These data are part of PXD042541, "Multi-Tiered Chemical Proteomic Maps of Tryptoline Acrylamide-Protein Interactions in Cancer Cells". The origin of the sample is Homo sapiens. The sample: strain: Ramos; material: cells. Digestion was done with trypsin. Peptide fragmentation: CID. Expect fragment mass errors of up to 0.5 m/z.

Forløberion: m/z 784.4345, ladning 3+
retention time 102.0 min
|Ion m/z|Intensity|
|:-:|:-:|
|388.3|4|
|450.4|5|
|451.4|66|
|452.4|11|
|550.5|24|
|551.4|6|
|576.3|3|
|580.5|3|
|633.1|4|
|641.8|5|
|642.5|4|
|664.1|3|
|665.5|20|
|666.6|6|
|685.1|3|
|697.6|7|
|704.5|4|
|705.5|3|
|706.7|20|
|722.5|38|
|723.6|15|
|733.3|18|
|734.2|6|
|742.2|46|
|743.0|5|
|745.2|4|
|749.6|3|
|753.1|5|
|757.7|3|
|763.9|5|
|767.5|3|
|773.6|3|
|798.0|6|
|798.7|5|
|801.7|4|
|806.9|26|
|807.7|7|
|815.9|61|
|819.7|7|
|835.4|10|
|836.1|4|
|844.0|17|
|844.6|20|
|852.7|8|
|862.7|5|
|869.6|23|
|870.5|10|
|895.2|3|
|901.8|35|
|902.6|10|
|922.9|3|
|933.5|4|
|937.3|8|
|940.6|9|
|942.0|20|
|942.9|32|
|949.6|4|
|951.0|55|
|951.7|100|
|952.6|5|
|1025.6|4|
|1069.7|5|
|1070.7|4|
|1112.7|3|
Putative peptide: DK(+304.21)NSIYSGLEAFGDVK(+304.21)
Probability: 99%
Modifications: a TMTpro tag on K2 and a TMTpro tag on K16; Molecular formula: C93[13C]14H169N21[15N]4O33; Theoretical neutral mass: 2350.2666 Da; Error: +6.4 ppm; Source protein: Hydroxymethylglutaryl-CoA synthase, cytoplasmic (HMGCS1, Q01581); Location: 290-305; Protein's organism: Homo sapiens; Observed mass: 2350.282 Da; Order taken from the database: D1-S4, G8-L9
Peak identities:
- 451.4: y1
- 452.4: y1 isotope
- 550.5: y2
- 551.4: y2 isotope
- 664.1: y10++
- 665.5: y3
- 666.6: y3 isotope
- 704.5: y4-H2O
- 706.7: b10++
- 722.5: y4
- 723.6: y4 isotope
- 742.2: b11++
- 749.6: b4
- 815.9: b12++
- 844.0: b13++
- 862.7: b5
- 869.6: y5
- 870.5: y5 isotope
- 901.8: b14++
- 940.6: y6
- 942.0: b15-H2O++
- 951.0: b15++
- 1025.6: b6
- 1069.7: y7
- 1070.7: y7 isotope
- 1112.7: b7